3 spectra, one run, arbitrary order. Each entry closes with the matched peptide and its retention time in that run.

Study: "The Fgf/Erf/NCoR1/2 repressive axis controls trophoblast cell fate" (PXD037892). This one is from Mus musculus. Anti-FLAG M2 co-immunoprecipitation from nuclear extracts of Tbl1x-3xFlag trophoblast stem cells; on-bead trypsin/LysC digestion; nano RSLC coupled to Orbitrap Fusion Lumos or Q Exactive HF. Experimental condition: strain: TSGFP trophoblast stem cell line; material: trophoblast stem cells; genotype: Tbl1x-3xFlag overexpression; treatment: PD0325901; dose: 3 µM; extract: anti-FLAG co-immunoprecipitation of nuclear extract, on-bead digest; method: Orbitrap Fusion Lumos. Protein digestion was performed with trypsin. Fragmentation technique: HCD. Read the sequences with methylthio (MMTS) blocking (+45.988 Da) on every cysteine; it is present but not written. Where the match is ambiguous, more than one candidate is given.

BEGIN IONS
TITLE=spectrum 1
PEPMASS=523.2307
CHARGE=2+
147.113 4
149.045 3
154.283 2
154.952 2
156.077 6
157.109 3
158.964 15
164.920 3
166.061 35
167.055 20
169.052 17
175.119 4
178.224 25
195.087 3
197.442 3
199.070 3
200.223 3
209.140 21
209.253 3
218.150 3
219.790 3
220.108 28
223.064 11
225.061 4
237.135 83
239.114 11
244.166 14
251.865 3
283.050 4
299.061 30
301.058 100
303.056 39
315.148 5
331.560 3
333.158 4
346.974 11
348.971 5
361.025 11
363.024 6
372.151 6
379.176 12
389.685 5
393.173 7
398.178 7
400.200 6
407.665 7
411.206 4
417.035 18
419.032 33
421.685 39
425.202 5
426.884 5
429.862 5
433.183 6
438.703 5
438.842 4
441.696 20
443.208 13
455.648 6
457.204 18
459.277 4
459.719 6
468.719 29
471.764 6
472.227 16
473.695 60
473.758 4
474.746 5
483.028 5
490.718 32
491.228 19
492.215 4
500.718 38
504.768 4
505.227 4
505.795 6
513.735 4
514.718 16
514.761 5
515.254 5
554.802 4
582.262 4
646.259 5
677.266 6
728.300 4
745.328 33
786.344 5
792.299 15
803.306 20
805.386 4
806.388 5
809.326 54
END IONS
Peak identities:
* 237.135 = b(2)
* 473.695 = y(8)²⁺
* 809.326 = y(7)
* 421.685 = b(7)²⁺
* 745.328 = y(7)-CH4SO
* 209.140 = a(2)
* 441.696 = y(8)-CH4SO²⁺
* 491.228 = p-CH4SO²⁺
* 457.204 = b(8)²⁺
* 514.718 = p-NH3²⁺
* 792.299 = y(7)-NH3
* 393.173 = b(6)²⁺
* 398.178 = y(4)
* 400.200 = b(3)
* 646.259 = y(6)
* 582.262 = y(6)-CH4SO
Candidates:
1. VHYM(ox)THGAN [firm]
Elution time: 13.8 minutes

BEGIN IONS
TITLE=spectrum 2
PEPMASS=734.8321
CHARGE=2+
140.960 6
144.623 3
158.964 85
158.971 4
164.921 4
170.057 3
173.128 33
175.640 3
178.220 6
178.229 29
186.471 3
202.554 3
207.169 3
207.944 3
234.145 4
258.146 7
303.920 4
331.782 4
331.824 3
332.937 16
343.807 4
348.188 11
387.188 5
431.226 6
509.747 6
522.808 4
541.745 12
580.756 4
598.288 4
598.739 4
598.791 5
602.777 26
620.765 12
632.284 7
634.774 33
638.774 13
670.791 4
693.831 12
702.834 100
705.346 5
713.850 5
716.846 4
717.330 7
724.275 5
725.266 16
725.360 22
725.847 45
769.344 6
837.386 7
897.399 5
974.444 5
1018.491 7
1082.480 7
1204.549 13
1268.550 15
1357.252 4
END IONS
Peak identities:
* 702.834 = p-CH4SO²⁺
* 173.128 = a(2)
* 634.774 = y(12)²⁺
* 602.777 = y(12)-CH4SO²⁺
* 1268.550 = y(12)
* 1204.549 = y(12)-CH4SO
* 541.745 = y(10)²⁺
* 348.188 = y(4)
* 1082.480 = y(10)
* 632.284 = y(6)
* 258.146 = b(3)
* 837.386 = b(8)
* 431.226 = y(5)-CH4SO
* 509.747 = y(10)-CH4SO²⁺
* 769.344 = y(7)
* 705.346 = y(7)-CH4SO
* 897.399 = y(8)
* 387.188 = b(4)
* 974.444 = b(9)
* 580.756 = b(11)-H2O²⁺
* 234.145 = y(2)
Candidates:
1. SIGEGQQHHM(ox)GGSK [firm]
Elution time: 8.1 minutes

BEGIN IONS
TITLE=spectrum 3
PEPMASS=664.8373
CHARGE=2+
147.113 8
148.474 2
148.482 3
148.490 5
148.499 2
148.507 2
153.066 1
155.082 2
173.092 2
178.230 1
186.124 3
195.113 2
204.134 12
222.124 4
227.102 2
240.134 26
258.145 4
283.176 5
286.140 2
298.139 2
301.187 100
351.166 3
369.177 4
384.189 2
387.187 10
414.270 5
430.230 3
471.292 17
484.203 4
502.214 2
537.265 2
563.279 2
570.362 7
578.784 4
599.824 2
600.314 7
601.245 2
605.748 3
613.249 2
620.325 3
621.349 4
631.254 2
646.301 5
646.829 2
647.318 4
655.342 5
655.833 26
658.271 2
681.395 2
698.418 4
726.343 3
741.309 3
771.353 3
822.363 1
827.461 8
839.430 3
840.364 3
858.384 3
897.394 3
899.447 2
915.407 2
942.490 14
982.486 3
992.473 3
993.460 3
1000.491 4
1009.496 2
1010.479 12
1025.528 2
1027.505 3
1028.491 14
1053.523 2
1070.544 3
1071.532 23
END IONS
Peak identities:
* 301.187 = y(3)
* 240.134 = b(2)-H2O
* 655.833 = p-H2O²⁺
* 1071.532 = y(10)
* 471.292 = y(5)
* 1028.491 = b(9)
* 942.490 = y(9)
* 1010.479 = b(9)-H2O
* 204.134 = y(2)
* 387.187 = b(3)
* 147.113 = y(1)
* 827.461 = y(8)
* 570.362 = y(6)
* 600.314 = y(11)²⁺
* 283.176 = y(3)-H2O
* 414.270 = y(4)
* 484.203 = b(4)-H2O
* 258.145 = b(2)
* 698.418 = y(7)
* 369.177 = b(3)-H2O
* 1000.491 = a(9)
* 858.384 = b(7)
* 897.394 = b(8)-H2O
* 741.309 = b(6)-H2O
* 186.124 = y(2)-H2O
* 1053.523 = y(10)-H2O
* 502.214 = b(4)
* 681.395 = y(7)-NH3
* 915.407 = b(8)
* 613.249 = b(5)-H2O
* 563.279 = b(10)²⁺
* 155.082 = internal PG
* 631.254 = b(5)
Candidates:
1. EKQ(deam)DEQVGLPGK [firm]
Elution time: 45.3 minutes